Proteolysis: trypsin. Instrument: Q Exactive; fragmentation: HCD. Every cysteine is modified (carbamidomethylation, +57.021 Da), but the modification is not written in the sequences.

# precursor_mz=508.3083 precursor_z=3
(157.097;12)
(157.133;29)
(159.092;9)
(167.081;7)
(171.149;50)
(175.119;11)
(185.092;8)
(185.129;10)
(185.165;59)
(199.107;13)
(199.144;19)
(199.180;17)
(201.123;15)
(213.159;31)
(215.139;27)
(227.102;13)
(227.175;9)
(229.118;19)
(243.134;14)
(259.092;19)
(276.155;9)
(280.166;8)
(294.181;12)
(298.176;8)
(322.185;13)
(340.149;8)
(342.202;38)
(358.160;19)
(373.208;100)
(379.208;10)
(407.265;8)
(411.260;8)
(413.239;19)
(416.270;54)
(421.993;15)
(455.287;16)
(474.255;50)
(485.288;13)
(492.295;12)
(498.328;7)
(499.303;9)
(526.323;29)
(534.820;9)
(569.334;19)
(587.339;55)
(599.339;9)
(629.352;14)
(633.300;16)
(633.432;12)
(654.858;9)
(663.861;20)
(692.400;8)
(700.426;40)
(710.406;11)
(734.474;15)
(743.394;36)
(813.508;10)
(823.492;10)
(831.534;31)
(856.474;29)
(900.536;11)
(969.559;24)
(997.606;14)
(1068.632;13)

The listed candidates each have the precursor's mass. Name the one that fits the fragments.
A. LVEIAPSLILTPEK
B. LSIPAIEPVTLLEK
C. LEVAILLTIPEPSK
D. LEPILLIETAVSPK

Candidate A: LVEIAPSLILTPEK. Looking at matched b and y ions, we get 17 for A, 3 for B, 6 for C and 1 for D.

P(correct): 0.99
Peaks accounted for: y3 = 373.208 | a2 = 185.165 | y5 = 587.339 | y4 = 474.255 | y6 = 700.426 | b3 = 342.202 | b2 = 213.159 | internal IA-CO = 157.133 | b5 = 526.323 | internal LT = 215.139 | y5-H2O = 569.334 | y4-NH3++ = 229.118 | internal VEIA = 413.239 | internal LI-CO = 199.180 | b4 = 455.287 | internal SL = 201.123 | y9 = 997.606 | internal EI = 243.134 | internal TP = 199.107 | internal PE = 227.102 | y10 = 1068.632 | internal PS-CO = 157.097 | y8 = 900.536 | b7 = 710.406 | internal IA = 185.129 | b8 = 823.492 | y7 = 813.508 | y9++ = 499.303 | y10++ = 534.820 | internal LI = 227.175 | y2 = 276.155 | internal PSL-H2O = 280.166 | internal PSLI = 411.260 | b7-H2O = 692.400 | internal PS = 185.092 | internal PSL = 298.176 | internal PS-H2O = 167.081 | a5 = 498.328